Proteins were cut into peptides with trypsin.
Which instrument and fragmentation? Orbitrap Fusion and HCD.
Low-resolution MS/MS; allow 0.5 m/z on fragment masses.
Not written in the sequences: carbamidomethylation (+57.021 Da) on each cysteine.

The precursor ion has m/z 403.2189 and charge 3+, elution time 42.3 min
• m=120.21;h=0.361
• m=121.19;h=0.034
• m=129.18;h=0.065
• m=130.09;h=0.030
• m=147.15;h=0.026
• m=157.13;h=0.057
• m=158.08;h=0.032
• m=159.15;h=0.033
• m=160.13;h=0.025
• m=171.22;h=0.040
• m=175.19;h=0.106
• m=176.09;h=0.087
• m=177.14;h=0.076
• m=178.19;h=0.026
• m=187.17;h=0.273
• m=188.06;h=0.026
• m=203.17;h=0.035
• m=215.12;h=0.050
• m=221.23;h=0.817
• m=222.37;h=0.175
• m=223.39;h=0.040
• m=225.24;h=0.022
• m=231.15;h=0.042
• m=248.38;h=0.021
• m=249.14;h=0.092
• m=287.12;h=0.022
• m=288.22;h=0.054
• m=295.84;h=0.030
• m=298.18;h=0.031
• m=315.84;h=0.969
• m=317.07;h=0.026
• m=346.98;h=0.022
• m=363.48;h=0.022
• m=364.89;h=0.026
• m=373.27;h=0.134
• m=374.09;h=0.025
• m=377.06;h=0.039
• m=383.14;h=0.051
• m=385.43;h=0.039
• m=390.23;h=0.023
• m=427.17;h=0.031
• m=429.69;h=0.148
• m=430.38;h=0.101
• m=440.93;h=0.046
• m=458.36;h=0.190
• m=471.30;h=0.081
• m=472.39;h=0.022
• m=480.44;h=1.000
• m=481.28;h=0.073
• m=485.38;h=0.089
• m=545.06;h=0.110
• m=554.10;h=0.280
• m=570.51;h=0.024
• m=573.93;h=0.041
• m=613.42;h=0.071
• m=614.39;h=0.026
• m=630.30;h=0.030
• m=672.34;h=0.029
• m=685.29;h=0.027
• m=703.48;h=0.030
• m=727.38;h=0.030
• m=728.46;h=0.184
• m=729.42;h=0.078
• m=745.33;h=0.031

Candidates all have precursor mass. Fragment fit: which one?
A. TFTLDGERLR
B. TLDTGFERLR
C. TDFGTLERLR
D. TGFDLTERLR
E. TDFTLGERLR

Best fit: A
Ion types: b and y; matched: 12 for A, 6 for B, 5 for C, 6 for D and 7 for E.

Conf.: 99%
Explained peaks: imm F 120.21, y1 175.19, a2 221.23, b2-H2O 231.15, b2 249.14, y2 288.22, y5++ 315.84, y6++ 373.27, y7++ 429.69, y8-H2O++ 471.30, y8++ 480.44, y9-H2O++ 545.06, y9++ 554.10, y5 630.30, y6-NH3 728.46, y6-NH3 iso1 729.42, y6 745.33